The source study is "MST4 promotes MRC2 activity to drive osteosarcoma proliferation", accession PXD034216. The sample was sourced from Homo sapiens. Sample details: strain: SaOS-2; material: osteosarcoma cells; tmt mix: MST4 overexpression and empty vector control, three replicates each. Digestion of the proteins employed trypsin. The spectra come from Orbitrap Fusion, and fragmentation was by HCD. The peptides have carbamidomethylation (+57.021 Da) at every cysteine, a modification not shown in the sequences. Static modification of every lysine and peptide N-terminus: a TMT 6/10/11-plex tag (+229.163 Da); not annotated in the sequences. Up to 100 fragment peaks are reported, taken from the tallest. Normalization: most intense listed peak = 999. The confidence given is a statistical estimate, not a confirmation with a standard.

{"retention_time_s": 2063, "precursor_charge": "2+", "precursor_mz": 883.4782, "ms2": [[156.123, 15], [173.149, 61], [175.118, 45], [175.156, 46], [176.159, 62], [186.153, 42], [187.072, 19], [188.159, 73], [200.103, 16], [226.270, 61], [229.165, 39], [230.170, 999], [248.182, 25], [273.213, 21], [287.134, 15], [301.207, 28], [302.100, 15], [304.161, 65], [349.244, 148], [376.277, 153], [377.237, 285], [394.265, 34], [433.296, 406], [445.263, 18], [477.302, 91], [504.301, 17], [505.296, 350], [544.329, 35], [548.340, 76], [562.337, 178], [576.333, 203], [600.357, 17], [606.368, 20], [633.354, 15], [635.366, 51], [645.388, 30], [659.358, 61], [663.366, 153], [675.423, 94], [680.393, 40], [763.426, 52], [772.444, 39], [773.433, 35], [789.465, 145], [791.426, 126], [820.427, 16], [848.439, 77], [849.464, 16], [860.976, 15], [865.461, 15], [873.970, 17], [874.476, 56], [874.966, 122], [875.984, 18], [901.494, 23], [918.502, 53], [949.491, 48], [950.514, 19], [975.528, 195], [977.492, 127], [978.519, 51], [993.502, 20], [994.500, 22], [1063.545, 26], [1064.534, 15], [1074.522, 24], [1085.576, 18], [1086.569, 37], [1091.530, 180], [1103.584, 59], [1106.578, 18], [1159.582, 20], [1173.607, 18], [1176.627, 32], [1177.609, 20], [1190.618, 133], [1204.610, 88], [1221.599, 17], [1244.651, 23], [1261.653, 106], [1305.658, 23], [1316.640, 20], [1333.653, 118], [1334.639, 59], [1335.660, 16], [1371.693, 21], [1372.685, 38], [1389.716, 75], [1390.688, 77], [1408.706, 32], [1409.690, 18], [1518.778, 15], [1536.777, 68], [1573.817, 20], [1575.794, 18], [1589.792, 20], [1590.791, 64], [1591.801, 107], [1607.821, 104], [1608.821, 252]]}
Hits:
  FQASQGENLEGK: 99%
Modifications: only the fixed ones
Calculated monoisotopic mass: 1764.9412 Da
Backbone bonds with an ion: 11 of 11
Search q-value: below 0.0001
Protein: Pogo transposable element with ZNF domain (POGZ, Q7Z3K3)
Position in protein: 1010-1021
Residues the ladder does not order: none
Fragment ions:
ion	m/z
int(GE)	187.072
int(QA)	200.103
tag ion	230.170
int(QAS)	287.134
a1	349.244
y1	376.277
b1	377.237
y2	433.296
a2	477.302
b2	505.296
y3-H2O	544.329
a3	548.340
y3	562.337
b3	576.333
a4	635.366
b4	663.366
y4	675.423
a5	763.426
y5-NH3	772.444
y5	789.465
b5	791.426
b6	848.439
prec-H2O^2	874.476
prec-NH3^2	874.966
y6-NH3	901.494
y6	918.502
a7	949.491
y7	975.528
b7	977.492
y8-H2O	1085.576
y8-NH3	1086.569
b8	1091.530
y8	1103.584
y9-NH3	1173.607
y9	1190.618
b9	1204.610
y10	1261.653
a10	1305.658
b10-NH3	1316.640
b10	1333.653
y11-H2O	1371.693
b11-H2O	1372.685
y11	1389.716
b11	1390.688